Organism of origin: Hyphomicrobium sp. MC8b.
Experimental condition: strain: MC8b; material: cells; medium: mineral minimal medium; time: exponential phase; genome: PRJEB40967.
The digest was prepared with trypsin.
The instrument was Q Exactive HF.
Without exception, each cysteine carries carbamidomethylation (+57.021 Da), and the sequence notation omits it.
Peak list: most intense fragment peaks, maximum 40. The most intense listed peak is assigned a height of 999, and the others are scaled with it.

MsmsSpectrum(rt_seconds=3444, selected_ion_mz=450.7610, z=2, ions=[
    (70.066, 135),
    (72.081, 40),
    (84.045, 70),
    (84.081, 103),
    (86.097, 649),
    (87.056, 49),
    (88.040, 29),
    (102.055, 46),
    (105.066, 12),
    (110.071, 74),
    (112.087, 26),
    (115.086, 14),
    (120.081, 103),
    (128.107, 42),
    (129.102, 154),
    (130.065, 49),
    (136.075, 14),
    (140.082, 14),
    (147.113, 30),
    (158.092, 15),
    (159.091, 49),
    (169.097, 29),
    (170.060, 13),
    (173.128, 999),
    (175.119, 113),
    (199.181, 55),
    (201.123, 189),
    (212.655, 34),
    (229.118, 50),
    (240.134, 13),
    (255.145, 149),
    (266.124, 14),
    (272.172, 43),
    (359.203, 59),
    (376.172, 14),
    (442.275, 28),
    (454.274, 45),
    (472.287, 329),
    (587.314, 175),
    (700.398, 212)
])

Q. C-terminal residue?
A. Arginine, symbol R.

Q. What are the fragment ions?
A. 70.066 is immonium P | 86.097 is immonium L/I | 88.040 is immonium D | 112.087 is immonium R-NH3 | 158.092 is y_1-NH3+ | 173.128 is a_2+ | 175.119 is y_1+ | 201.123 is b_2+ | 229.118 is int. LD | 255.145 is y_2-NH3+ | 272.172 is y_2+ | 359.203 is y_3+ | 454.274 is y_4-H2O+ | 472.287 is y_4+ | 587.314 is y_5+ | 700.398 is y_6+

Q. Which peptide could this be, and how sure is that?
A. SILDLSPR (99%)

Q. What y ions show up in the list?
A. y1, y2, y3, y4, y5 and y6.

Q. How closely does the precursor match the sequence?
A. By calculation the m/z is 450.7611, which means an error of -0.2 ppm.